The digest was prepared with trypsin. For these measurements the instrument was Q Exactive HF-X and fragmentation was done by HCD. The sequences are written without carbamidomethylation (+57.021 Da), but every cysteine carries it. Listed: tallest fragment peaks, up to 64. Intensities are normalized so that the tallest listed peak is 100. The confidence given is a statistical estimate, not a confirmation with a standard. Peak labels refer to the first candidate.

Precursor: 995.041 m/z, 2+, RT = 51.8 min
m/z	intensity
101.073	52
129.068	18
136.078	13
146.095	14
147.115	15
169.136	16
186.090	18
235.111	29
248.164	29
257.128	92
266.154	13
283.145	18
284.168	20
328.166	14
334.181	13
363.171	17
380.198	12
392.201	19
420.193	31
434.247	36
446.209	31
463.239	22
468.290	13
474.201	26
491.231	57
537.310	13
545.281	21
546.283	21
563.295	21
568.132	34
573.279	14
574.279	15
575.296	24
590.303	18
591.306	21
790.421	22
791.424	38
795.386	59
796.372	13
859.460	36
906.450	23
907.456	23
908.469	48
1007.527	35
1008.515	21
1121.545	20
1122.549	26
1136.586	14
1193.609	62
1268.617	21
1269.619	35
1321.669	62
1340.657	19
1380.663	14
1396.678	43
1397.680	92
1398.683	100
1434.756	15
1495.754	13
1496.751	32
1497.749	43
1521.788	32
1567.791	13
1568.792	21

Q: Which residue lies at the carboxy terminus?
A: R, arginine.

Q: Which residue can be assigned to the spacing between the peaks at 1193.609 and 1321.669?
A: The peaks are 128.060 apart, matching glutamine (Q) with residue mass 128.059.

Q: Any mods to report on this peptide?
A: No modifications to list.

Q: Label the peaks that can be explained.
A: {"101.073": "immonium Q", "136.078": "immonium Y", "334.181": "internal LGY", "468.290": "b5", "537.310": "b6-H2O", "575.296": "y5", "795.386": "y7", "859.460": "y16++", "908.469": "y8", "1136.586": "y10", "1193.609": "y11", "1321.669": "y12", "1434.756": "y13", "1521.788": "y14"}

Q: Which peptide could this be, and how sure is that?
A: LASPVSIQGEVLGYNQSAR [99%]

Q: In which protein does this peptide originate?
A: MFS transporter (CNY62_07510, A0A1D2LIY8, Brochothrix thermosphacta), residues 331 to 349; it is shared, with other genes numbering 1.

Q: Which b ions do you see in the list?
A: b5.

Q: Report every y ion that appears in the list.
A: y5, y7, y8, y10, y11, y12, y13, y14 and y16.